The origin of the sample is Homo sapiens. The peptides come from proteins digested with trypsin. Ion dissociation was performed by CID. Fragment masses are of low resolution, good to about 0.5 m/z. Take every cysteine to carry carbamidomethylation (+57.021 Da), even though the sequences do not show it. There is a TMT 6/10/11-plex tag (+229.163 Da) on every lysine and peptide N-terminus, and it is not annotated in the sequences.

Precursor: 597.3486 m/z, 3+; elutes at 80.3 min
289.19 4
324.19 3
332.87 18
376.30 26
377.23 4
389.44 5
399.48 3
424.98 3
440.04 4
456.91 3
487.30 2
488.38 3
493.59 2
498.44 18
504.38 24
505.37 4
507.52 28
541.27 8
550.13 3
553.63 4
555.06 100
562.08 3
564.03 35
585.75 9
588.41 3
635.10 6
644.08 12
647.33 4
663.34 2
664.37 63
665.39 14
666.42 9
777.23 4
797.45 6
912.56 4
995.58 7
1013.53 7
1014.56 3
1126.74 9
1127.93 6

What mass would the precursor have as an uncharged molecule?
1789.024 Da, obtained as 3 × (m/z − 1.00728).

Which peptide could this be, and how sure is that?
LPLLMDTICQK
Confidence: 0.99

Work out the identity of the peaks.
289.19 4 ?
324.19 3 ?
332.87 18 y3^2
376.30 26 y1
377.23 4 y1 iso1
389.44 5 y4^2
399.48 3 b5^2
424.98 3 ?
440.04 4 y5^2
456.91 3 b6^2
487.30 2 y2-NH3
488.38 3 y6-H2O^2
493.59 2 ?
498.44 18 b7-H2O^2
504.38 24 y2
505.37 4 y2 iso1
507.52 28 b7^2
541.27 8 ?
550.13 3 ?
553.63 4 ?
555.06 100 b8-H2O^2
562.08 3 ?
564.03 35 b8^2
585.75 9 ?
588.41 3 ?
635.10 6 ?
644.08 12 b9^2
647.33 4 y3-NH3
663.34 2 ?
664.37 63 y3
665.39 14 y3 iso1
666.42 9 ?
777.23 4 ?
797.45 6 b5
912.56 4 b6
995.58 7 b7-H2O
1013.53 7 b7
1014.56 3 b7 iso1
1126.74 9 b8
1127.93 6 b8 iso1

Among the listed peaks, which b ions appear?
b5, b6, b7, b8 and b9.

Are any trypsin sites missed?
Zero missed sites.

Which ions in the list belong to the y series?
y1, y2, y3, y4 and y5.